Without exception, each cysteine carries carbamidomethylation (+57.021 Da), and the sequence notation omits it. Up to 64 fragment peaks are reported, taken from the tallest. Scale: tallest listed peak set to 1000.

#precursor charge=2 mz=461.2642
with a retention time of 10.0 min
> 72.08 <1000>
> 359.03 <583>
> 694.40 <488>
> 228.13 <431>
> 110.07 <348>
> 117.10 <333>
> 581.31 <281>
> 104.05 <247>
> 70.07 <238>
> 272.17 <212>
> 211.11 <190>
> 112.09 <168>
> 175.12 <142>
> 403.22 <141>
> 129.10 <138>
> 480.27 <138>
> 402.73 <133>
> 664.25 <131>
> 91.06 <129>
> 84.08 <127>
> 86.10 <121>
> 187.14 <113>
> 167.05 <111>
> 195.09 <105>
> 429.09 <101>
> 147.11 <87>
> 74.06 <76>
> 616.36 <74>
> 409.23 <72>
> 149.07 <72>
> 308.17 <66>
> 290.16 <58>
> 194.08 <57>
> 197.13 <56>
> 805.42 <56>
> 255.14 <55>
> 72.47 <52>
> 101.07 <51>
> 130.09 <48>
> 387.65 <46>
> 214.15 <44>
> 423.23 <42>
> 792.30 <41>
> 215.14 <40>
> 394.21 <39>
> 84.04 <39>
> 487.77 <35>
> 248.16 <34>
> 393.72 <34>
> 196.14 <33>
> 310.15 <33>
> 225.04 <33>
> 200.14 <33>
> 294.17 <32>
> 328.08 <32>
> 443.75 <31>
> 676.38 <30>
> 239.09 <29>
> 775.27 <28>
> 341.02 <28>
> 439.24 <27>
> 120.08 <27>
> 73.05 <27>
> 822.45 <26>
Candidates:
1) VQLTAHPR, almost certain
Mods: none; Molecular formula: C40H68N14O11; Precursor error: -5.8 ppm; Backbone bonds with an ion: 7 of 7; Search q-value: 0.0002; Protein match: Biopolymer transport protein exbD (exbD, A0A0K2G8T1); Position in protein: 78-85; Order not fixed by the main ion series: none
Interpreted peaks:
immonium V 72.08
y6 694.40
b2 228.13
immonium H 110.07
y5 581.31
immonium P 70.07
y2 272.17
b2-NH3 211.11
immonium R-NH3 112.09
y1 175.12
y7-NH3 2+ 403.22
y4 480.27
y7-H2O 2+ 402.73
immonium L/I 86.10
internal LT-CO 187.14
immonium T 74.06
y3 409.23
internal LT-H2O 197.13
y7-NH3 805.42
y2-NH3 255.14
immonium Q 101.07
internal LTAH 423.23
internal LT 215.14
immonium Q-NH3 84.04
internal TAH 310.15
a2 200.14
y6-H2O 676.38
y7 822.45

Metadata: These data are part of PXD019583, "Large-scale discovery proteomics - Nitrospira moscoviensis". This sample is of Nitrospira moscoviensis origin. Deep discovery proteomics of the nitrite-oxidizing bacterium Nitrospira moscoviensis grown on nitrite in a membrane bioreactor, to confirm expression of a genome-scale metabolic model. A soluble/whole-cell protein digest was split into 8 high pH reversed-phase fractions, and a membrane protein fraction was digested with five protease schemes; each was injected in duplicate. Conditions of this sample: run type: fraction series; strain: M-1; genome: NZ_CP011801.1; material: cells; medium: NOB mineral salts medium with nitrite; setting: membrane bioreactor, steady state; extract: soluble protein fraction, high pH reversed-phase fractionated; fraction: high pH fraction 3. The proteins had been digested by trypsin. These spectra were measured on Q Exactive.